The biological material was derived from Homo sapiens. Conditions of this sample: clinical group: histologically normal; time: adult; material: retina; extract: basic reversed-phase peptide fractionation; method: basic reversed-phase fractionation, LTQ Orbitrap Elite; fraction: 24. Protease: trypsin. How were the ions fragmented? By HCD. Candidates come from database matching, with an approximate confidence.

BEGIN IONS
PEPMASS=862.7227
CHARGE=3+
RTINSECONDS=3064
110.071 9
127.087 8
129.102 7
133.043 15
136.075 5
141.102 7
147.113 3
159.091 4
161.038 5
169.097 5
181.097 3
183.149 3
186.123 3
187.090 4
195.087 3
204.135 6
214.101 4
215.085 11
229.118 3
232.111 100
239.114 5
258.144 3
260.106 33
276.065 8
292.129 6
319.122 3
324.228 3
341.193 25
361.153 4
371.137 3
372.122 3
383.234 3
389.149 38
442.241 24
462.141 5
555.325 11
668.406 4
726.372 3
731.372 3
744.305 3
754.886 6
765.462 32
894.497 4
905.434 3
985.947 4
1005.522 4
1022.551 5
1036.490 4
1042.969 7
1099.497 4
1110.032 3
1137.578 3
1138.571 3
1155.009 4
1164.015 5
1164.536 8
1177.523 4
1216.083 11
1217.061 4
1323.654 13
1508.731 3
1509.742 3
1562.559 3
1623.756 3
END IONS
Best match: C[+57.0215]VELDC[+57.0215]WDGKGEDQEPIITHGK
Est. probability: 99%
Competing matches: none
Elemental formula: C109H168N30O39S2
Calculated monoisotopic mass: 2585.1526 Da
Error: -2.5 ppm
Intensity explained: 76%
Source protein: 1-phosphatidylinositol 4,5-bisphosphate phosphodiesterase beta-4 (PLCB4, Q15147)
Taxon: Homo sapiens
Precursor neutral mass: 2585.146 Da
Order not fixed by the main ion series: C1-V2, D5-C6, W7-D8, G11-E12
Marked peaks:
- y1, 147.113
- y2, 204.135
- y3, 341.193
- y4, 442.241
- y5, 555.325
- y6, 668.406
- y7, 765.462
- y7²⁺, 383.234
- y8, 894.497
- y9, 1022.551
- y10, 1137.578
- y12, 1323.654
- y13²⁺, 726.372
- y14²⁺, 754.886
- y16²⁺, 905.434
- y18²⁺, 1042.969
- y19²⁺, 1099.497
- y20²⁺, 1164.015
- b2, 260.106
- b3, 389.149
- y1-H2O, 129.102
- y2-H2O, 186.123
- y9-NH3, 1005.522
- y20-H2O²⁺, 1155.009
- b3-H2O, 371.137
- a1, 133.043
- a2, 232.111
- a3, 361.153
- int. HG, 195.087
- int. VE, 229.118
- int. TH, 239.114
- int. DC[+57.0215], 276.065
- int. PII, 324.228
- int. DC[+57.0215]W, 462.141
- imm H, 110.071
- imm W, 159.091